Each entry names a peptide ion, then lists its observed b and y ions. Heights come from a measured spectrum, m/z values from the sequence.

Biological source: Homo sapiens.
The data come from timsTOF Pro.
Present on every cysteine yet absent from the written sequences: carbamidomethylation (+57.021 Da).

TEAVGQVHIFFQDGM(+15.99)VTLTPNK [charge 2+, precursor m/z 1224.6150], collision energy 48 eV
401.203 45 b4
459.256 48 y4
572.340 29 y5
673.388 48 y6
935.495 100 b9

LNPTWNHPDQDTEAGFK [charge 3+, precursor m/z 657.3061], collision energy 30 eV
422.240 71 y4
551.282 48 y5
652.330 55 y6
679.802 100 y12++
767.357 32 y7
772.842 49 y13++
823.366 90 y14++
871.892 73 y15++
895.416 14 y8
1107.495 34 y10
1358.597 30 y12

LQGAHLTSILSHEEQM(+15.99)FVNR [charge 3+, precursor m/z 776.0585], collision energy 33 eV
242.150 74 b2
370.208 73 b4
461.261 55 b9++
535.299 74 y4
603.272 65 y9++
620.352 48 b6
758.891 96 b14++
808.431 41 b8
810.393 29 y6
822.921 90 b15++
853.912 100 y14++
910.454 69 y15++
939.435 48 y7
978.983 35 y16++
1019.507 29 b18++
1043.013 47 y18++
1068.478 62 y8
1121.631 53 b11

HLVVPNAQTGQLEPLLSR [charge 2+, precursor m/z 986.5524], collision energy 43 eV
350.219 60 b3
449.287 66 b4
585.372 41 y5
731.420 53 b7
827.499 35 y7
955.557 48 y8
1012.579 38 y9
1113.626 41 y10
1145.606 100 b11
1523.818 40 y14

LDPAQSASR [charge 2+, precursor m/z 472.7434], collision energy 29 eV
333.188 20 y3
420.220 31 y4
548.279 100 y5
619.316 79 y6
716.369 92 y7
831.396 45 y8